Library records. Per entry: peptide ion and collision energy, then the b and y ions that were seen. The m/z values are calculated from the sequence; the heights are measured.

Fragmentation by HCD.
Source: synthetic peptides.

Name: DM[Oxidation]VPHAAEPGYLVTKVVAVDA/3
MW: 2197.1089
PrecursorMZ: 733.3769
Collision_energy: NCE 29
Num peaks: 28
205.082 100 y2
263.070 15 b2
304.150 9 y3
334.147 3 b6++
362.138 7 b3
375.187 7 y4
434.187 2 b8++
474.256 3 y5
511.224 11 b10++
592.756 41 b11++
649.298 26 b12++
667.287 9 b6
698.832 8 b13++
738.324 10 b7
749.356 7 b14++
802.467 24 y8
862.937 30 b16++
867.367 42 b8
901.535 17 y9
912.472 26 b17++
947.990 26 b18++
997.524 13 b19++
1014.619 8 y10
1021.441 29 b10
1055.038 5 b20++
1184.504 27 b11
1297.588 9 b12
1396.657 6 b13

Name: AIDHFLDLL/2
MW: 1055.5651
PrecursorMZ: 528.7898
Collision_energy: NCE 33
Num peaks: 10
132.102 64 y1
185.128 4 b2
245.186 14 y2
406.701 5 b7++
437.214 17 b4
584.283 25 b5
697.367 13 b6
812.394 100 b7
872.451 2 y7
925.478 19 b8

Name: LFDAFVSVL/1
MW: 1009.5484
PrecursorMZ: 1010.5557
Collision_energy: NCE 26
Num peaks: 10
231.170 7 y2
261.160 13 b2
376.187 42 b3
417.271 7 y4
447.224 91 b4
564.339 12 y5
594.292 100 b5
693.361 78 b6
780.393 46 b7
879.461 31 b8

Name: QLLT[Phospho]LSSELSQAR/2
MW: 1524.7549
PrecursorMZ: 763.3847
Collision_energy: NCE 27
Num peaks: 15
175.119 5 y1
242.150 20 b2
246.156 5 y2
355.234 13 b3
374.215 4 y3
461.247 16 y4
536.248 3 b4
574.331 14 y5
649.332 4 b5
703.373 10 y6
790.405 35 y7
877.437 100 y8
990.521 21 y9
1171.535 12 y10
1284.620 9 y11

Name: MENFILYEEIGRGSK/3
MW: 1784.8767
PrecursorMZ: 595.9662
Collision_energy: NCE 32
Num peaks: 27
147.113 11 y1
234.145 2 y2
261.090 89 b2
291.166 8 y3
309.190 5 y6++
373.711 5 y7++
375.133 36 b3
438.233 12 y8++
447.267 5 y4
504.289 51 y5
519.764 51 y9++
522.202 16 b4
576.306 71 y10++
617.373 43 y6
632.848 62 y11++
635.286 8 b5
706.383 44 y12++
746.416 62 y7
748.370 9 b6
763.404 97 y13++
827.925 67 y14++
875.458 81 y8
911.433 5 b7
1038.521 100 y9
1151.605 79 y10
1264.690 18 y11
1411.758 3 y12

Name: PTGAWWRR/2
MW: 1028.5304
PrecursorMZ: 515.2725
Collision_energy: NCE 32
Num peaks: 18
175.119 100 y1
199.108 26 b2
256.129 11 b3
327.166 17 b4
331.220 4 y2
352.193 6 y4++
387.712 6 y5++
416.222 24 y6++
428.217 1 b7++
466.746 38 y7++
513.246 7 b5
517.299 9 y3
699.325 2 b6
703.379 10 y4
774.416 3 y5
831.437 17 y6
855.426 27 b7
932.485 17 y7

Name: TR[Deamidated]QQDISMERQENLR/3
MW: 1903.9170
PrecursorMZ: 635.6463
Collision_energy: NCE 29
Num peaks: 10
259.140 7 b2
387.199 3 b3
408.228 2 y6++
472.749 2 y7++
538.269 4 y8++
581.785 21 y9++
638.327 17 y10++
695.841 26 y11++
759.870 41 y12++
823.899 100 y13++

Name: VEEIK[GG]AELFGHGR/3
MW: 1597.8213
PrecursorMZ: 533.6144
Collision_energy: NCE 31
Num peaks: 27
175.119 7 y1
185.103 7 y3++
213.614 9 y4++
229.118 91 b2
232.140 21 y2
287.148 24 y5++
343.690 13 y6++
358.161 38 b3
369.199 17 y3
408.212 3 y7++
426.221 93 y4
443.730 19 y8++
457.235 4 b7++
564.799 92 y9++
573.289 100 y5
621.341 50 y10++
684.351 6 b11++
685.862 60 y11++
686.373 92 y6
712.862 6 b12++
713.383 5 b5
750.384 58 y12++
815.416 50 y7
886.453 90 y8
913.463 11 b7
1026.547 6 b8
1128.591 21 y9